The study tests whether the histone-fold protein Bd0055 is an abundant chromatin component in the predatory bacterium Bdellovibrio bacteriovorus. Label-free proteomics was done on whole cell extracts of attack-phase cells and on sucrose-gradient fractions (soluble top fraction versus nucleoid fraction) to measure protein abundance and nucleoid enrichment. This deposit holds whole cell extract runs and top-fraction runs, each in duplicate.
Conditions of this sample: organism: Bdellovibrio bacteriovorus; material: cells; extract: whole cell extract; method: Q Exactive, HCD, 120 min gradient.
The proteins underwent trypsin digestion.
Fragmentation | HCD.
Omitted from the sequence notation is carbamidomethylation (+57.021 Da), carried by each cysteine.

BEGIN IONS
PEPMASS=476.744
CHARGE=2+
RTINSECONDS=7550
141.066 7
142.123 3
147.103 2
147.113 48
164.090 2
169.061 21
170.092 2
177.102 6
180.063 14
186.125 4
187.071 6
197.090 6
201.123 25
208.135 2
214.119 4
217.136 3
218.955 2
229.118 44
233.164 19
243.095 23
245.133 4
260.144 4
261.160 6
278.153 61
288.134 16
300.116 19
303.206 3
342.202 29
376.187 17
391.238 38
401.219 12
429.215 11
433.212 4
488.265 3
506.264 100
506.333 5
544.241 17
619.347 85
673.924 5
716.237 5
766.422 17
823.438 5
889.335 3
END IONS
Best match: EGFLDLMK
How sure: high, 99%
Mods: none; Molecular formula: C43H69N9O13S; Source protein: Ubiquinone/menaquinone biosynthesis C-methyltransferase UbiE (ubiE, Q6MHQ3); Residues: 202-209; Protein's organism: Bdellovibrio bacteriovorus; Order not shown by the fragments: none
Fragment annotation:
506.26  y(4)
619.35  y(5)
278.15  y(2)
147.11  y(1)
229.12  int(LD)
391.24  y(3)
342.20  int(LDL)
201.12  int(LD-CO)
169.06  b(2)-H2O
233.16  int(FL-CO)
766.42  y(6)
376.19  int(FLD)
544.24  b(5)-H2O
429.22  b(4)-H2O
261.16  int(FL)
187.07  b(2)
823.44  y(7)
260.14  y(2)-H2O
245.13  int(LM)
217.14  int(LM-CO)